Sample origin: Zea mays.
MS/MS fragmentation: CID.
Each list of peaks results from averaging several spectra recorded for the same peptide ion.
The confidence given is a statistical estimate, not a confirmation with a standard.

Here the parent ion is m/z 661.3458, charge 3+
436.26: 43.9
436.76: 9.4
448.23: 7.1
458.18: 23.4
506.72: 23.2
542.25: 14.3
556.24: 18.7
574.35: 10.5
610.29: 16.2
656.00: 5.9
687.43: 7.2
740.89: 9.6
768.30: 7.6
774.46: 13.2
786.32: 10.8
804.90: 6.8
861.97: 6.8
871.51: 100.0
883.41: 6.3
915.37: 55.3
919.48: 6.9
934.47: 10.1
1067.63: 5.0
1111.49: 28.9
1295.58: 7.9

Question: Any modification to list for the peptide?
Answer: No modification to report.

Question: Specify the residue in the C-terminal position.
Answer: K, that is, lysine.

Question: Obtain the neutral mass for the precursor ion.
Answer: 1981.016 Da, i.e. (m/z − 1.00728) × 3.

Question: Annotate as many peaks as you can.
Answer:
y5: 574.35
y6: 687.43
y7: 774.46
y8: 871.51
y8^2: 436.26
y10: 1067.63
y13^2: 740.89
y15^2: 861.97
y16^2: 919.48
b7: 768.30
b8: 915.37
b8^2: 458.18
b9^2: 506.72
b10: 1111.49
b10^2: 556.24
b12: 1295.58
y8^2 isotope: 436.76

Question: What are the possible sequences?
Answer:
1. SGDEIEHFPVPSLITVNK (0.99)

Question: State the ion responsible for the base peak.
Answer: The peak at m/z 871.51 belongs to y8, i.e. the last 8 residues (PSLITVNK), charge 1+.

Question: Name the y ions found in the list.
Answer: y5, y6, y7, y8, y10, y13, y15 and y16.

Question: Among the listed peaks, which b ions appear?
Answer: b7, b8, b9, b10 and b12.

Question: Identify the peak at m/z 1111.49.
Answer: At m/z 1111.49: b10, corresponding to the first 10 residues (SGDEIEHFPV), charge 1+.